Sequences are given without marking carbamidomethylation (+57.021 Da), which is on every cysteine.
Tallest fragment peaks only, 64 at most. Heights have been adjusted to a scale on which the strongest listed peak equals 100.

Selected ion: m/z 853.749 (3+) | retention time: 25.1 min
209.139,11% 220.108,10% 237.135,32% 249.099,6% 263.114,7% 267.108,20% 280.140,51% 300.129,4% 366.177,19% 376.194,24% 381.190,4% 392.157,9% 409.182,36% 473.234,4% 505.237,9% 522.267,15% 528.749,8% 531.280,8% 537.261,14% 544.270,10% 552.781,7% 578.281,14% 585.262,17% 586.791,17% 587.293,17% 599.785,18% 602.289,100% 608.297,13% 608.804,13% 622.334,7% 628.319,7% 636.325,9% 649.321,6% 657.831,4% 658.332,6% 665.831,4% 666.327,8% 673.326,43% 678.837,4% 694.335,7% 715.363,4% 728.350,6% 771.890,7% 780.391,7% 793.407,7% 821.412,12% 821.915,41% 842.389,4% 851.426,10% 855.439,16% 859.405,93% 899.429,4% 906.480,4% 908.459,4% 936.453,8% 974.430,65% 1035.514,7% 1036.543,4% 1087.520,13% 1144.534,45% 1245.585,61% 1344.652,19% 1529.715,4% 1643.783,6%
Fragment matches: 376.19 [y3 +SNR]; 505.24 [y4 +E]; 602.29 [y5 +P]; 673.33 [y6 +A]; 859.41 [y7 +W]; 974.43 [y8 +D]; 1144.53 [y10 +GI]; 1245.59 [y11 +T]; 1344.65 [y12 +V]; 1643.78 [y15 +NGQ]; 280.14 [b2 +(carb)-VH]; 409.18 [b3 +E]; 522.27 [b4 +L]; 1087.52 [b9]; 544.27 [b9++]; 608.30 [b10++ +Q]; 657.83 [b11++ +V]; 793.41 [b14++ +TGI]; 585.26 [y5-NH3]; 899.43 [b7-NH3]; 599.79 [b10-NH3++]; 649.32 [b11-NH3++]; 728.35 [b13-NH3++]; 381.19 [a3]; 249.10 [int. HE-H2O]; 267.11 [int. HE]; 300.13 [int. NGQ]
Candidate: (carb)-VHELKEHNGQVTGIDWAPESNR 0.99
Mods: carbamylation on the N-terminus; Chemical formula: C109H167N35O37; Share of listed intensity explained: 65%; Residues whose order the peaks leave open: V1-H2, K5-H7, N8-G9, G13-I14, S20-R22

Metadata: Sample organism: Homo sapiens. The sample: material: lung tissue; clinical group: lung squamous cell carcinoma tumor; method: label-free LC-MS/MS, Q Exactive, basic reversed-phase fractionation; fraction: bRPLC fraction 03. Digestion protease: trypsin. Fragmentation mode: HCD.